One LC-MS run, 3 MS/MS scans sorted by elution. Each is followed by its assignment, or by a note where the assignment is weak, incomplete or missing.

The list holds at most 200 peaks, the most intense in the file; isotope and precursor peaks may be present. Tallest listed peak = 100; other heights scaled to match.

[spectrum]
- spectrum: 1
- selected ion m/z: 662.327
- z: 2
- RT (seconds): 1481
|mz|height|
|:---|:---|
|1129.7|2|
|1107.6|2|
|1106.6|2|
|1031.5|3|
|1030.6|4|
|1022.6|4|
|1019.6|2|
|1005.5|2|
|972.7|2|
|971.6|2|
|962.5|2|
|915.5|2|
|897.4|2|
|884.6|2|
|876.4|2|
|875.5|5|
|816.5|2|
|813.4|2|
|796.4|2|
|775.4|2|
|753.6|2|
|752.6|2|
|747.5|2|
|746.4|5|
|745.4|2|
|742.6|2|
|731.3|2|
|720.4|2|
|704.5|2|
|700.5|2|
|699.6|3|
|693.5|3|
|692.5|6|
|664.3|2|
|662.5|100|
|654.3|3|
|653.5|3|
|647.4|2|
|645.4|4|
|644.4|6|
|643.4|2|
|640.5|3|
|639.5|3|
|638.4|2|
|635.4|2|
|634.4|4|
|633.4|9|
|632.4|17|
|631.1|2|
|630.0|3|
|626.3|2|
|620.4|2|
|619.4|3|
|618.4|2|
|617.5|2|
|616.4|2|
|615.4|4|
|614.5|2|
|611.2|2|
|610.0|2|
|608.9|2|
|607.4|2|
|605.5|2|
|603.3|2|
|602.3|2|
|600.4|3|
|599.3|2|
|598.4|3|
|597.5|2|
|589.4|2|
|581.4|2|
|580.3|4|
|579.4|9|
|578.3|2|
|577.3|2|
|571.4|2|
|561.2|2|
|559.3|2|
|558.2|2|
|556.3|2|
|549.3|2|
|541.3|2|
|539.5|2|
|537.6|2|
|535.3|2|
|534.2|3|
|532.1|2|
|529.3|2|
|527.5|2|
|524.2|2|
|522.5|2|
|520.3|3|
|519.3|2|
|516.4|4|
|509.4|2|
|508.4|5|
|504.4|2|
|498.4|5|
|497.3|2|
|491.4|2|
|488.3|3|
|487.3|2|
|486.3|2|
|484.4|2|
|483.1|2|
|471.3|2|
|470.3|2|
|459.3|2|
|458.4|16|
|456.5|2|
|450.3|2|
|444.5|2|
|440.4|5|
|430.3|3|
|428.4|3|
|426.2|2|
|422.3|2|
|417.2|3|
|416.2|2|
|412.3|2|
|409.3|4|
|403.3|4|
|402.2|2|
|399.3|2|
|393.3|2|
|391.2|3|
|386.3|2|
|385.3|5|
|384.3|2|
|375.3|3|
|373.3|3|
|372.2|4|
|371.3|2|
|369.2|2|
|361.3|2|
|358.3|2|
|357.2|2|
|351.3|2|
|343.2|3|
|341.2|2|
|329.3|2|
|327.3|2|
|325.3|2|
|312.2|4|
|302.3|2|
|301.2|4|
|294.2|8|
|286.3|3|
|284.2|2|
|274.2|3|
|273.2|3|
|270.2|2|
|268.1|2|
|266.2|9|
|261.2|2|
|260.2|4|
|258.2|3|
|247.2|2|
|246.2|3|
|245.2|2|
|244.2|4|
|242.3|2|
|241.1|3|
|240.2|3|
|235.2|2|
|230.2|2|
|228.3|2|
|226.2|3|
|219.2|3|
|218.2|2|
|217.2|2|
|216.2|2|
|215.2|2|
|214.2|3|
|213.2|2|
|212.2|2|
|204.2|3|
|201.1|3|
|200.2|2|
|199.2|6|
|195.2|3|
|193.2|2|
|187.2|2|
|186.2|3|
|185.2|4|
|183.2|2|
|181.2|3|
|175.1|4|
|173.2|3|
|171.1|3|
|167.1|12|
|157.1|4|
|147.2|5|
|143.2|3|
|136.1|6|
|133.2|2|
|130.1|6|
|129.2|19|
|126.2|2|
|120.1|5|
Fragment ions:
  147.2 y1
  261.2 y2
  375.3 y3
  535.3 y4
  632.4 y5
  745.4 y6
  816.5 y7
  915.5 y8
  458.4 y8 2+
  1030.6 y9
  1129.7 y10
  294.2 b2
  409.3 b3
  508.4 b4
  579.4 b5
  692.5 b6
  129.2 y1-H2O
  357.2 y3-H2O
  391.2 b3-H2O
  167.1 a1
  266.2 a2
  653.5 precursor-H2O 2+
  509.4 b4 isotope
  580.3 b5 isotope
  633.4 y5 isotope
  693.5 b6 isotope
Candidate: H(cam)VDVAIPC(cam)NNK
Conf.: 50%
Also possible: (cam)-HVDVAIPC(cam)NNK (35%)
These differ only in where the modification sits.

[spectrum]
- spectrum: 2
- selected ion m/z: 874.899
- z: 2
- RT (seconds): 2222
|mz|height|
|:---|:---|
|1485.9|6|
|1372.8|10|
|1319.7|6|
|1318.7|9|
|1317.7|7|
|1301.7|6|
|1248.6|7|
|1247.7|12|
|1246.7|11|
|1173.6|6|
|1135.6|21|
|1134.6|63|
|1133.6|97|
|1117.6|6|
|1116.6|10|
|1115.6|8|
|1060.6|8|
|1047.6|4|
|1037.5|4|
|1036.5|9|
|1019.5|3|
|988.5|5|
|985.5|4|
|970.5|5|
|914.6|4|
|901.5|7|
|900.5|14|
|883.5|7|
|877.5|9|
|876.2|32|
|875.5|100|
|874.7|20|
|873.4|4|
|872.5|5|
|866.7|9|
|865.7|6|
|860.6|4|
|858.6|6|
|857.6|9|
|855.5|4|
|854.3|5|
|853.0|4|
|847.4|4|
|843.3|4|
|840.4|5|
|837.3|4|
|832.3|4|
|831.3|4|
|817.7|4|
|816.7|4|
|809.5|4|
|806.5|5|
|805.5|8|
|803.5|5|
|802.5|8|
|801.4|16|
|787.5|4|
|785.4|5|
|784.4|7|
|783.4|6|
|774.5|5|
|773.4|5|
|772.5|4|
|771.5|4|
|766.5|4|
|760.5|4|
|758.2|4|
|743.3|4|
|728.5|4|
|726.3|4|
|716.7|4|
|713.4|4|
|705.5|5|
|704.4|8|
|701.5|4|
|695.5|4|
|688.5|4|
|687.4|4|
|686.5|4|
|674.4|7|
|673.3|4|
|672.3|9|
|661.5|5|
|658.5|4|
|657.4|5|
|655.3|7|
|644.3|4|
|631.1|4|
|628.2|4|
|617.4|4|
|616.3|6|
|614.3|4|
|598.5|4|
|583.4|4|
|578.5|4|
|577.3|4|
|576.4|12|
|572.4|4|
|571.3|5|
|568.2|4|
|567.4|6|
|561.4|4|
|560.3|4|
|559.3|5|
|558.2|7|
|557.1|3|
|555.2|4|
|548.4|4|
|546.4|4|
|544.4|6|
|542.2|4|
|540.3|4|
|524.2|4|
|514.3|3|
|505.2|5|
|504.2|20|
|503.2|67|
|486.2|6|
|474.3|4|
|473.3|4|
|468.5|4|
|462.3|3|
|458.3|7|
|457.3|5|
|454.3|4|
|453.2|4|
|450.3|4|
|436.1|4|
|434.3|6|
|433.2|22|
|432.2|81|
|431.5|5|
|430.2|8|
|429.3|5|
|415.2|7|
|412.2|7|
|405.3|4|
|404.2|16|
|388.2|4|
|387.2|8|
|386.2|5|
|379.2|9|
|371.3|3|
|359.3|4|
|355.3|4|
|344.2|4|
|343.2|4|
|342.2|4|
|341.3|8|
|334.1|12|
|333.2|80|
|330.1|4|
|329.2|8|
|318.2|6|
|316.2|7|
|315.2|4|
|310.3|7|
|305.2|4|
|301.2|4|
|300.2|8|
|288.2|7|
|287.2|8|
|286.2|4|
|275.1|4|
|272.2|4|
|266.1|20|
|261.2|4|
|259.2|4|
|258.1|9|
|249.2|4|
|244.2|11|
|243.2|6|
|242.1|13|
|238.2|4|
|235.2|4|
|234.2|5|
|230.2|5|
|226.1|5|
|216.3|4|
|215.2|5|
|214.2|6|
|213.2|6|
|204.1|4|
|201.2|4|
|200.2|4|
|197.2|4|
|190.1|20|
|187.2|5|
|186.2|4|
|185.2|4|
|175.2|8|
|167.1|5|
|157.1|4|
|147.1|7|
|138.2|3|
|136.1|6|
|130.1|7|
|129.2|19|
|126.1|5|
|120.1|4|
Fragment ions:
  147.1 y1
  234.2 y2
  462.3 y4
  576.4 y5
  704.4 y6
  805.5 y7
  1036.5 y9
  1133.6 y10
  1246.7 y11
  1317.7 y12
  432.2 b3
  503.2 b4
  616.3 b5
  713.4 b6
  1173.6 b10
  129.2 y1-H2O
  687.4 y6-NH3
  1019.5 y9-NH3
  1115.6 y10-H2O
  1116.6 y10-NH3
  695.5 b6-H2O
  190.1 a1
  305.2 a2
  404.2 a3
  333.2 b2 or y3
  433.2 b3 isotope
  504.2 b4 isotope
  577.3 y5 isotope
  806.5 y7 isotope
  1037.5 y9 isotope
  1117.6 y10-NH3 isotope
  1134.6 y10 isotope
Candidate: (cam)-C(cam)DVALPC(cam)ATQNEVSK
Conf.: 70%

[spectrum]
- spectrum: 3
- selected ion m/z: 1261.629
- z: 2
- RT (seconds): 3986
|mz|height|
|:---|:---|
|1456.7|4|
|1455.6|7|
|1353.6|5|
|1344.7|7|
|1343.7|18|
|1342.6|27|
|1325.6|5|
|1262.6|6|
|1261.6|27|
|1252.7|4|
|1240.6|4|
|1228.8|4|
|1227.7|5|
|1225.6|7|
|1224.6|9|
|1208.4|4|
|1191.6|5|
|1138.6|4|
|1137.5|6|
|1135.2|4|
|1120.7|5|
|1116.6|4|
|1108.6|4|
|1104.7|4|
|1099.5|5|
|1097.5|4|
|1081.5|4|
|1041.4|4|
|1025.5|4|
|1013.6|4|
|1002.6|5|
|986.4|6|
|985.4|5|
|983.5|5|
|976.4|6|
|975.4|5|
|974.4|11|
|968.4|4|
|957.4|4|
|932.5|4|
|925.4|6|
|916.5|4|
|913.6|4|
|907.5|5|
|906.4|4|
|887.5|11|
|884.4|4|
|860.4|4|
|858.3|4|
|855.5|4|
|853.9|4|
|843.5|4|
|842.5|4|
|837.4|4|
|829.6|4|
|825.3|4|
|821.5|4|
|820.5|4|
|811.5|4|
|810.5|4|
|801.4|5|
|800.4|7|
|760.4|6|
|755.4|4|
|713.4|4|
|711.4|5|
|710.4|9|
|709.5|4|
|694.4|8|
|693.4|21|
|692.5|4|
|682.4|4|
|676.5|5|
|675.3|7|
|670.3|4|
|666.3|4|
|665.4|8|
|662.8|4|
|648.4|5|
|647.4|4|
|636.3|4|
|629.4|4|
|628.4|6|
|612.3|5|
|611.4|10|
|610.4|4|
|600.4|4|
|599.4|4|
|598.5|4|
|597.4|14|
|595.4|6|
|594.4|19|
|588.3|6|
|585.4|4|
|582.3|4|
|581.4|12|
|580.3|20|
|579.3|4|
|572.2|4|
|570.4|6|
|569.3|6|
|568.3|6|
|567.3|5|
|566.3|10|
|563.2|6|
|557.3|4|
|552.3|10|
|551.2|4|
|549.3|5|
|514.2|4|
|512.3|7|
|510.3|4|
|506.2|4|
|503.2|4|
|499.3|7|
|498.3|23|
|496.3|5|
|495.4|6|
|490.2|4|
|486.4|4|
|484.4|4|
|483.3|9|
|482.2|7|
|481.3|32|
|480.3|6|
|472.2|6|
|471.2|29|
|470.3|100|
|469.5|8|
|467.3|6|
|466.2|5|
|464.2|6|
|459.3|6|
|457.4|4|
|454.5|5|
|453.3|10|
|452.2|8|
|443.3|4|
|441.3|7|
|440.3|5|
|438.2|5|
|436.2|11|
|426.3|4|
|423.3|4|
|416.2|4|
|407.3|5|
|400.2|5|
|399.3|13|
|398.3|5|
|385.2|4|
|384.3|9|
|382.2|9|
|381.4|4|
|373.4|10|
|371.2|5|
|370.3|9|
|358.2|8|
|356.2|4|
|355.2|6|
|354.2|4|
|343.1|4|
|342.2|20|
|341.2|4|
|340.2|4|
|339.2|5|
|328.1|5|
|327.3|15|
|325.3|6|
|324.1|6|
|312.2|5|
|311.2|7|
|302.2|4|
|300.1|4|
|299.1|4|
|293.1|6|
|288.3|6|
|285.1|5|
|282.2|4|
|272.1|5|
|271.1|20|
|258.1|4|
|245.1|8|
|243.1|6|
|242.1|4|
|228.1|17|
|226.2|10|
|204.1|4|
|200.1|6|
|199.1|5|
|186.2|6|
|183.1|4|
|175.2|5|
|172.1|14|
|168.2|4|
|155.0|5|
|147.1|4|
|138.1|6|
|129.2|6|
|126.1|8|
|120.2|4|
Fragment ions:
  147.1 y1
  373.4 y3
  470.3 y4
  585.4 y5
  713.4 y6
  800.4 y7
  887.5 y8
  974.4 y9
  1137.5 y10
  1224.6 y11
  1353.6 y12
  172.1 b2
  271.1 b3
  399.3 b4
  498.3 b5
  597.4 b6
  710.4 b7
  258.1 y2-H2O
  355.2 y3-H2O
  452.2 y4-H2O
  453.3 y4-NH3
  568.3 y5-NH3
  957.4 y9-NH3
  155.0 b2-NH3
  382.2 b4-NH3
  480.3 b5-H2O
  481.3 b5-NH3
  579.3 b6-H2O
  580.3 b6-NH3
  692.5 b7-H2O
  693.4 b7-NH3
  243.1 a3
  682.4 a7
  120.2 imm(F)
  400.2 b4 isotope
  471.2 y4 isotope
  482.2 b5-NH3 isotope
  499.3 b5 isotope
  598.5 b6 isotope
  694.4 b7-NH3 isotope
  711.4 b7 isotope
  975.4 y9 isotope
  1138.6 y10 isotope
  1225.6 y11 isotope
Candidate: GNVQVVLPFLTESYSSSQDPPEK as its M+1 isotope
Conf.: 99%

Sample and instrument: Origin (species): Exaiptasia diaphana. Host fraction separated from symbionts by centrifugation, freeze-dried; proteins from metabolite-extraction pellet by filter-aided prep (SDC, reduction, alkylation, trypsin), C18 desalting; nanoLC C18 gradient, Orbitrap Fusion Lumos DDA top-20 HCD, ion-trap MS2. Sample conditions: material: host tissue fraction (symbionts removed). enzyme=trypsin. Setup: Orbitrap Fusion Lumos, HCD. Fragment tolerance: 0.5 m/z.